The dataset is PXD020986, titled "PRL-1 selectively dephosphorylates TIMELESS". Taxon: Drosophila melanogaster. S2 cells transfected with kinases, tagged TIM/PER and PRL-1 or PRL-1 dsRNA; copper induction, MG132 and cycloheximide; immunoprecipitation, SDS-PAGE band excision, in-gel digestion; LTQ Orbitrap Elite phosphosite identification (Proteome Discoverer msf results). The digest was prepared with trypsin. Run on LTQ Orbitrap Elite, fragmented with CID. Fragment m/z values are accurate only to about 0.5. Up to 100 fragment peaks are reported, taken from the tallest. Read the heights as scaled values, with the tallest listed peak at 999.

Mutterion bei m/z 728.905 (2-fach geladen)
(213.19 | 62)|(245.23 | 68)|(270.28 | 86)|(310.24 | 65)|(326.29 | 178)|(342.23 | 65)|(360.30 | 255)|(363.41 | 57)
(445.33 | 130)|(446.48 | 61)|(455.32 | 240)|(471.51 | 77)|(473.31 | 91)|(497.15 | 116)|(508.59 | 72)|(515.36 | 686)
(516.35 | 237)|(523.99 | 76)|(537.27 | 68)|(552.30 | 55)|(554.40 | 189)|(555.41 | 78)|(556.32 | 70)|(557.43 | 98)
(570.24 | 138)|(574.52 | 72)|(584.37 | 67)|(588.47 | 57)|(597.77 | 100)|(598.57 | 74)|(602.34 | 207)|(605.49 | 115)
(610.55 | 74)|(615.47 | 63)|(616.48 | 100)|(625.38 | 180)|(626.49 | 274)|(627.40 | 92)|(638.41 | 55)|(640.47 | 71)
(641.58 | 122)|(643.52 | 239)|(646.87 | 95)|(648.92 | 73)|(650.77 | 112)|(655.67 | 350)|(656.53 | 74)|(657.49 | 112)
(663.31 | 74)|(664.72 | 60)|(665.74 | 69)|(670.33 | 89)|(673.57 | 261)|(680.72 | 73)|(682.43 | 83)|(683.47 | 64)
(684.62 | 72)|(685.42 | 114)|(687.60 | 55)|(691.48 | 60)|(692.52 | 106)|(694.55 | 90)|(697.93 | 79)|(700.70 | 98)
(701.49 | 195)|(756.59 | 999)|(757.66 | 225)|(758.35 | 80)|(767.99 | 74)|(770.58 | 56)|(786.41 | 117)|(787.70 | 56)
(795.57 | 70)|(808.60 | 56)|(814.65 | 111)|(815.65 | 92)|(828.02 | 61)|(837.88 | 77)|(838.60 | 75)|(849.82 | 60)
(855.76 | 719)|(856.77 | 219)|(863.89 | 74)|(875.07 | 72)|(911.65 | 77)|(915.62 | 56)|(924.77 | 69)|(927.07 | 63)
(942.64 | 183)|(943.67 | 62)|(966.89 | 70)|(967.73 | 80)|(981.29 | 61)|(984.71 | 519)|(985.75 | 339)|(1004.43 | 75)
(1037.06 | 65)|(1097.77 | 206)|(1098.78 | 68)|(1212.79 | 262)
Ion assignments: y5 (515.36), y6 (643.52), y7 (756.59), y8 (855.76), y9 (984.71), y10 (1097.77), y11 (1212.79), y12²⁺ (655.67), b2 (245.23), b3 (360.30), b4 (473.31), b5 (602.34), b6 (701.49), b7 (814.65), b8 (942.64), y6-NH3 (626.49), y8-NH3 (838.60), y9-NH3 (967.73), b3-H2O (342.23), b4-H2O (455.32), b5-H2O (584.37), a4 (445.33), y5 isotope (516.35), y6-NH3 isotope (627.40), y7 isotope (757.66), y8 isotope (856.77), b8 isotope (943.67), y9 isotope (985.75), y10 isotope (1098.78)
Putative peptide: FPDLEVIQPATVK, firm, 99%
Mods: none; Molecular formula: C68H109N15O20; Calculated monoisotopic mass: 1455.7973 Da; Matched intensity: 55%; Cleavages seen: 8 of 12; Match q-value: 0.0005; Source protein: Kismet, isoform C (kis, B7Z002); Position in protein: 3937-3949; Organism: Drosophila melanogaster; Order taken from the database: P9-K13